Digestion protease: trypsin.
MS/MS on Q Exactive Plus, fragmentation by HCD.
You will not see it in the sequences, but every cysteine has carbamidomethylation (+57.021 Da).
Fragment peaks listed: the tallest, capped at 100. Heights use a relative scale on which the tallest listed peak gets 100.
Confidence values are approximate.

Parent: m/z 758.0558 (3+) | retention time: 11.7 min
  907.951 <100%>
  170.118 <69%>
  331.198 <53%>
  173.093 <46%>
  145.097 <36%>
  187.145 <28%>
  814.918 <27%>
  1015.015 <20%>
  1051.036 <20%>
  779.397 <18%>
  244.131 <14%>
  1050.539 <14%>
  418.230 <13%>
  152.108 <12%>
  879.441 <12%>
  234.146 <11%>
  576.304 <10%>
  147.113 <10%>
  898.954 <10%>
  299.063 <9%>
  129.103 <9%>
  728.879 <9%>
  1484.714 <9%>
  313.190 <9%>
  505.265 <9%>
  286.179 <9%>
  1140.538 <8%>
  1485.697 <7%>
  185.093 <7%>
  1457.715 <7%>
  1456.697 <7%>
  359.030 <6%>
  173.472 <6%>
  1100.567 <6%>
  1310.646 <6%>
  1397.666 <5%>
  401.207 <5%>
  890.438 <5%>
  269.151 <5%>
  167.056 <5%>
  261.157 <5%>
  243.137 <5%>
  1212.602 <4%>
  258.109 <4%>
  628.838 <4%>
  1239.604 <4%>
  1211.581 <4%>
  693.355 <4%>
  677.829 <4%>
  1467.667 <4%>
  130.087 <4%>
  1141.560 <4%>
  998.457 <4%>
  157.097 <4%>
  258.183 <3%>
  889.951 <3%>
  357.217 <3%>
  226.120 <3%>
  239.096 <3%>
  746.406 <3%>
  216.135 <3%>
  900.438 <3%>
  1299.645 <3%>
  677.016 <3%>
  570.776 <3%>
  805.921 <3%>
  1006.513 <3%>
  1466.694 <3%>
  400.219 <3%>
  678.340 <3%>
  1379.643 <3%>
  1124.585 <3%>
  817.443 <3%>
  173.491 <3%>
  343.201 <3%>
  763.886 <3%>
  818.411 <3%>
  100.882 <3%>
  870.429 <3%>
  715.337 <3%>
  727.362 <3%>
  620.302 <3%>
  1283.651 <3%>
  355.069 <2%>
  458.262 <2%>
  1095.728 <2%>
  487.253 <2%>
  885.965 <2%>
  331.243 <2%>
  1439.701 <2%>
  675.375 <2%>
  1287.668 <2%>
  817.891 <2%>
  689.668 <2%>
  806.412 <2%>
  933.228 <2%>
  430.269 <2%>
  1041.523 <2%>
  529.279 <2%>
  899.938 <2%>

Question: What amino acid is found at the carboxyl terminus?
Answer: Lysine, symbol K.

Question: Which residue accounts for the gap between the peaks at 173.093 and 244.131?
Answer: Difference 71.038, in line with alanine (A) (residue mass 71.037).

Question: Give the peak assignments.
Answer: y1 +K 147.11 | y2 +S 234.15 | y3 +P 331.20 | y4 +S 418.23 | y5 +S 505.27 | y6 +A 576.30 | y7 +V 675.38 | y8 +A 746.41 | y9 +A 817.44 | y12 +PGE 1100.57 | y13 2+ +R 628.84 | y14 2+ +E 693.36 | y15 2+ +A 728.88 | y16 2+ +T 779.40 | y17 2+ +A 814.92 | y18 2+ +E 879.44 | y19 2+ +G 907.95 | y20 2+ +K(hib) 1015.02 | y20 3+ 677.02 | y21 2+ +A 1050.54 | b2 +TA 173.09 | b3 +A 244.13 | b4 +K(hib) 458.26 | b15 2+ 763.89 | y1-H2O 129.10 | y1-NH3 130.09 | y3-H2O 313.19 | y3-H2O 2+ 157.10 | y4-H2O 400.22 | y4-NH3 401.21 | y5-H2O 487.25 | y15-NH3 1439.70 | y17-H2O 2+ 805.92 | y17-NH3 2+ 806.41 | y19-H2O 2+ 898.95 | y20-NH3 2+ 1006.51 | y21-H2O 2+ 1041.52 | b3-H2O 226.12 | b9-NH3 870.43 | a2 145.10 | a3 216.14 | a4 430.27 | internal SP 185.09 | internal GEA 258.11 | internal AK(hib)-CO 258.18 | internal AK(hib) 286.18 | internal AK(hib)G 343.20 | internal AAK(hib) 357.22 | y21 2+ iso1 1051.04

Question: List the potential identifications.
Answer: TAAK(hib)GEATAERPGEAAVASSPSK
Reliability: high
Lower-ranked matches: none